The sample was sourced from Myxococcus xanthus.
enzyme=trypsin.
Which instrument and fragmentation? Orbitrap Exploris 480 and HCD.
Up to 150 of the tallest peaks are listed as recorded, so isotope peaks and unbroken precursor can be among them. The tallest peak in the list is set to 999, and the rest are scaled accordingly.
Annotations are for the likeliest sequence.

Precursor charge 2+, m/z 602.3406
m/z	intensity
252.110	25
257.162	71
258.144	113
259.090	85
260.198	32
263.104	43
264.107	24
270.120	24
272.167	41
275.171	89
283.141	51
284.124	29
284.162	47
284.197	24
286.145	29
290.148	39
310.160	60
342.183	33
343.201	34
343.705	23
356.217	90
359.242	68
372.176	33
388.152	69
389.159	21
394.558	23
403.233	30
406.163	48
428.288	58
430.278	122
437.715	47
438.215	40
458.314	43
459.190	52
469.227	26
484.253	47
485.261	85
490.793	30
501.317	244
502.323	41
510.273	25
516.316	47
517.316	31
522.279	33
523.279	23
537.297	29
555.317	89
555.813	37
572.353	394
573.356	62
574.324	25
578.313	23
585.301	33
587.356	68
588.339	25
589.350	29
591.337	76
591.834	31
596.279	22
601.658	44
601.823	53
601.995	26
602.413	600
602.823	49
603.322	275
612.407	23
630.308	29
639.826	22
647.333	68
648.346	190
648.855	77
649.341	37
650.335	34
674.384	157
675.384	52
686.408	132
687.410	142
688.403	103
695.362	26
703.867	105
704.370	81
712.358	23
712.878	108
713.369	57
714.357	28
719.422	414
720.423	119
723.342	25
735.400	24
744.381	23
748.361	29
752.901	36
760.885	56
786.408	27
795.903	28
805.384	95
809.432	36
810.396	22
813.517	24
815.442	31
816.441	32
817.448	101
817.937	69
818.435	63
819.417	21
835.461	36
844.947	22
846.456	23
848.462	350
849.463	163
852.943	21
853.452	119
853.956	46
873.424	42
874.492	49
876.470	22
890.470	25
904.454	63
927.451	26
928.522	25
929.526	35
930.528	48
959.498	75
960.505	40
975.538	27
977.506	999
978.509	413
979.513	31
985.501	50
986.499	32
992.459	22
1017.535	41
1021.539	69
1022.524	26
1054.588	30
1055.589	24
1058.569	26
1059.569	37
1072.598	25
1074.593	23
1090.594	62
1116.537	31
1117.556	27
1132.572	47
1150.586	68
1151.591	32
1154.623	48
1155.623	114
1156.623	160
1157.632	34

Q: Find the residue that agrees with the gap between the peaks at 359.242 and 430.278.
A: The residue mass of alanine (A) is 71.037, which matches the gap of 71.036.

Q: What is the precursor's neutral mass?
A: Result 1202.667 Da; calc: (m/z − 1.00728) × 2.

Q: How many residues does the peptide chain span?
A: Residues: 11.

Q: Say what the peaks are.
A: 359.24 -> y3; 430.28 -> y4; 501.32 -> y5; 572.35 -> y6; 719.42 -> y7; 848.46 -> y8; 977.51 -> y9; 1090.59 -> y10; 356.22 -> b3; 485.26 -> b4; 959.50 -> y9-H2O; 372.18 -> internal-IEE; 388.15 -> internal-EEF-H2O; 406.16 -> internal-EEF; 502.32 -> y5 M+1; 573.36 -> y6 M+1; 720.42 -> y7 M+1; 849.46 -> y8 M+1; 960.51 -> y9-H2O M+1; 978.51 -> y9 M+1; 979.51 -> y9 M+2

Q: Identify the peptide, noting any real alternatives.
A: LIEEFAAALAR, probability 99%

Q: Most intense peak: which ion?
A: m/z 977.506 corresponds to y9, i.e. the last 9 residues (EEFAAALAR), charge 1+.

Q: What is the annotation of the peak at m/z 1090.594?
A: m/z 1090.594 corresponds to y10, i.e. the last 10 residues (IEEFAAALAR), charge 1+.

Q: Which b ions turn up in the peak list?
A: b3 and b4.